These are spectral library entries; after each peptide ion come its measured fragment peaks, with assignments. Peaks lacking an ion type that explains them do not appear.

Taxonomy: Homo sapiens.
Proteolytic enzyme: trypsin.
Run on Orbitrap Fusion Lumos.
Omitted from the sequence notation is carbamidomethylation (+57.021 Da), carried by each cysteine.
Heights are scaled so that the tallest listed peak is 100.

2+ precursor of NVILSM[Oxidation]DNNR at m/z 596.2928
175.120	13	y1
186.124	100	a2
199.181	11	IL-CO internal
214.119	70	b2
227.175	6	IL internal
327.204	32	b3
403.203	9	y3
433.195	6	y7 2+
518.233	11	y4
665.269	7	y5
688.303	25	y6-CH4SO
752.296	54	y6
801.390	39	y7-CH4SO
865.382	72	y7
914.470	31	y8-CH4SO
978.468	57	y8
Estimated probability: 99%